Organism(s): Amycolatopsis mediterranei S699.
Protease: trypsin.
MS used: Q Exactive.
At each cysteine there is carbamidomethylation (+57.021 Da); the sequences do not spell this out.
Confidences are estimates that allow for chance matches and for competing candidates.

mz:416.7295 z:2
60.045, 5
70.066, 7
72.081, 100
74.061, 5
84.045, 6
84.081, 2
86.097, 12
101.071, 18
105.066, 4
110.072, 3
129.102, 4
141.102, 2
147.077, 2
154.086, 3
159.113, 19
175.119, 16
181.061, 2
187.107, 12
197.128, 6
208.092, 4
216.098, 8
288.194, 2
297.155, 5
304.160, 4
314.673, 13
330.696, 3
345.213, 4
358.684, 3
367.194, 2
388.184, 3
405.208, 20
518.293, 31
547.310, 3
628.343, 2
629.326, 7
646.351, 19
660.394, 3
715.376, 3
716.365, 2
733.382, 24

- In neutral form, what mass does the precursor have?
  831.444 Da, i.e. (m/z − 1.00728) × 2.

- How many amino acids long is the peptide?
  Residues: 7.

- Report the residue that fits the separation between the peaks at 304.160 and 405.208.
  The spacing of 101.048 matches threonine (T), whose residue mass is 101.048.

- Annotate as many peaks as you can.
  175.119 = y1 +R, 304.160 = y2 +E, 405.208 = y3 +T, 518.293 = y4 +L, 646.351 = y5 +Q, 733.382 = y6 +S, 367.194 = y6++, 187.107 = b2 +VS, 388.184 = y3-NH3, 628.343 = y5-H2O, 629.326 = y5-NH3, 314.673 = y5-H2O++, 715.376 = y6-H2O, 358.684 = y6-NH3++, 297.155 = b3-H2O, 159.113 = a2, 216.098 = int. SQ, 60.045 = imm. S, 72.081 = imm. V, 74.061 = imm. T, 84.045 = imm. E-H2O, 86.097 = imm. L/I, 101.071 = imm. Q

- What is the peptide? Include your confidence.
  {"VSQLTER": "almost certain"}

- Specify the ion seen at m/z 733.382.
  The identity of the m/z 733.382 peak is y6: the last 6 residues (SQLTER), charge 1+.

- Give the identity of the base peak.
  The peak at m/z 72.081 comes from imm. V, that is, the immonium ion of valine.